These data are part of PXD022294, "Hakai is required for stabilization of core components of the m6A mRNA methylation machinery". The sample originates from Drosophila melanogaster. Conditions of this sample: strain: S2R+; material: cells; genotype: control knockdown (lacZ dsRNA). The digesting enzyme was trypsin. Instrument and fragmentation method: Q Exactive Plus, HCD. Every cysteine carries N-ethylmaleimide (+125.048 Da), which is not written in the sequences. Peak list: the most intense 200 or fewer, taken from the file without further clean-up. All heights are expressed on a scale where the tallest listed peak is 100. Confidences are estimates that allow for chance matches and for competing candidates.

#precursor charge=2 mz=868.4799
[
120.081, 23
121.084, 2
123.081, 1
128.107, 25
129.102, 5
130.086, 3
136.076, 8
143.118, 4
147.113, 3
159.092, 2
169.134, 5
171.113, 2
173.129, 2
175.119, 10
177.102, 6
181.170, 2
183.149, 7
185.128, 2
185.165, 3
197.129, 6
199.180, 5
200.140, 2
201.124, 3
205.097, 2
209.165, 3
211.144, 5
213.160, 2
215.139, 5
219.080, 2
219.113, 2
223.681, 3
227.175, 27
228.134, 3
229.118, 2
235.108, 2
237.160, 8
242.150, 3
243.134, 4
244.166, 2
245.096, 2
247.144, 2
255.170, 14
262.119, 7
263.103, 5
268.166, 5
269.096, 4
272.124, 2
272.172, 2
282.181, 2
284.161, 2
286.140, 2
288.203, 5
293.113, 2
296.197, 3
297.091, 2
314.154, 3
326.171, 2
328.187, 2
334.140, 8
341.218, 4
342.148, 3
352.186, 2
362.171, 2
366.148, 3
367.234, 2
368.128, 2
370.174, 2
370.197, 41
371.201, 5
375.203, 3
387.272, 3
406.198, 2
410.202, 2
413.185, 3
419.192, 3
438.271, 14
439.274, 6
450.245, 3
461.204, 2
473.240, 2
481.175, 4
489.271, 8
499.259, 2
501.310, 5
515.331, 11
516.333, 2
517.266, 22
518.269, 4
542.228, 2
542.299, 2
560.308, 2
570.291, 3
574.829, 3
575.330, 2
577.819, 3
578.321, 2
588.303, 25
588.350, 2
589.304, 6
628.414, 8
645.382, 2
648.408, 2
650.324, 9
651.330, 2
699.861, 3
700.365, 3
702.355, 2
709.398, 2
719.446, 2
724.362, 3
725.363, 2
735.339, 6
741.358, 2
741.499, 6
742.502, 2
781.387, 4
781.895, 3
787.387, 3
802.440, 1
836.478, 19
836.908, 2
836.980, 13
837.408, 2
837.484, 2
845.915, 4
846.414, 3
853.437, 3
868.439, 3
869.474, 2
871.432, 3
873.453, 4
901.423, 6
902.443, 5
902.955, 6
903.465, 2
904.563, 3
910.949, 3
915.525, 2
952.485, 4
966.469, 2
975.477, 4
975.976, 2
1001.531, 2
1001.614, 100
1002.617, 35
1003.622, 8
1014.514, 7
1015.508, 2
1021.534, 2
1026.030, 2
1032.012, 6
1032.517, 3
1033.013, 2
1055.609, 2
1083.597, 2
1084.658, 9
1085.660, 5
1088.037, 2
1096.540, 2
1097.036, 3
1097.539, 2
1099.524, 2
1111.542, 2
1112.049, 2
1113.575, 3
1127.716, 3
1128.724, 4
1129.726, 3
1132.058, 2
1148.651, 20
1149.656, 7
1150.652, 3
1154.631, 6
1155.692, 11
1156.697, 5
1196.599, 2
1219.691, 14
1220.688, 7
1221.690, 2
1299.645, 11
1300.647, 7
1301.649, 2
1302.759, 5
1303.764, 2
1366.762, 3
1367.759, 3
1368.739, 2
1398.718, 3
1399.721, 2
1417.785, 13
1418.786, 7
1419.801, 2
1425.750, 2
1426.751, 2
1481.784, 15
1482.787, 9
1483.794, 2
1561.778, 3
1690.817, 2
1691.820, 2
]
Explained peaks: y1 +R (175.119), y2 +L (288.203), y3 +V (387.272), y4 +Q (515.331), y5 +I (628.414), y6 +L (741.499), y7 +Y (904.563), y8 +P (1001.614), y8(2+) (501.310), y9 +M(+15.99) (1148.651), y9(2+) (574.829), y10 +A (1219.691), y11 +F (1366.762), y12 +D (1481.784), b2 +(+42.01)-IV (255.170), b3 +D (370.197), b4 +F (517.266), b5 +A (588.303), b6 +M(+15.99) (735.339), y9-CH4SO (1084.658), y10-CH4SO (1155.692), y11-CH4SO (1302.759), y12-CH4SO (1417.785), b2-H2O (237.160), b3-H2O (352.186), b4-H2O (499.259), b5-H2O (570.291), a1 (128.107), a2 (227.175), a4 (489.271), a5 (560.308), precursor-CH4SO(2+) (836.478), internal VL-CO (185.165), internal QV-CO (200.140), internal VL (213.160), internal AM(+15.99) (219.080), internal FA (219.113), internal QV (228.134), internal DF-CO (235.108), internal IQ (242.150), internal M(+15.99)P (245.096), internal DF (263.103), internal DFA (334.140), internal IQV (341.218), internal VDF (362.171), internal FAM(+15.99) (366.148), internal DFAM(+15.99) (481.175), immonium F (120.081), immonium Y (136.076), immonium F 13C (121.084), b3 13C (371.201), y4 13C (516.333), b4 13C (518.269), y9(2+) 13C (575.330), b5 13C (589.304), y6 13C (742.502), precursor-CH4SO(2+) 13C (836.980), precursor-CH4SO(2+) 13C2 (837.484), y8 13C (1002.617), y8 13C2 (1003.622), y9-CH4SO 13C (1085.660), y9 13C (1149.656), y9 13C2 (1150.652), y10-CH4SO 13C (1156.697), y10 13C (1220.688), y10 13C2 (1221.690), y11-CH4SO 13C (1303.764), y11 13C (1367.759), y12-CH4SO 13C (1418.786), y12-CH4SO 13C2 (1419.801), y12 13C (1482.787), y12 13C2 (1483.794)
Candidate: (+42.01)-IVDFAM(+15.99)PYLIQVLR
Posterior probability: 0.85
Mods: acetylation on the N-terminus and oxidation on M6 | Chemical formula: C82H130N18O21S | Monoisotopic mass: 1734.9379 Da | Share of listed intensity explained: 62% | Cleavages seen: 12 of 13 | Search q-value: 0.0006 | Protein's organism: Drosophila melanogaster | Neutral mass: 1734.945 Da | Residues whose order the peaks leave open: I1-V2